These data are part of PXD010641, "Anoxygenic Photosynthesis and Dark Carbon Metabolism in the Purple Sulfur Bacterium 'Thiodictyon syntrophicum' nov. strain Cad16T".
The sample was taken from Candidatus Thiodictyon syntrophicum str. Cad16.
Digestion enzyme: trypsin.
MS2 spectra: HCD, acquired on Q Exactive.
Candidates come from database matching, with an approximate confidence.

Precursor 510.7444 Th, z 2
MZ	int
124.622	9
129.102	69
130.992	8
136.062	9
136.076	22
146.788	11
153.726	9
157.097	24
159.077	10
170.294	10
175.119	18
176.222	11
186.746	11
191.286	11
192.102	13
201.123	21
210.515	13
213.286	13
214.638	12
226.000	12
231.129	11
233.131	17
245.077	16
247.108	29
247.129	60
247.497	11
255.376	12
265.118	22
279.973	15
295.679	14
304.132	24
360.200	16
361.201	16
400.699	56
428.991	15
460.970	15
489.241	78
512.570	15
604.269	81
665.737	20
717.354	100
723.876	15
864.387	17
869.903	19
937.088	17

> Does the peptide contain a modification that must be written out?
Yes. Modification entry: oxidation on M3.

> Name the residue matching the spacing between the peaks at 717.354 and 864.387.
That is a gap of 147.033, so it matches methionine (M) with oxidation (residue mass 147.035).

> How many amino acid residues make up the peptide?
Its length is 9 residues.

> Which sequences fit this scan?
GVM(+15.99)LDEGQR (very high, 99%)

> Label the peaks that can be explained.
129.102 [a2], 157.097 [b2], 175.119 [y1], 245.077 [internal-DE], 304.132 [b3], 360.200 [y3], 489.241 [y4], 604.269 [y5], 717.354 [y6], 864.387 [y7]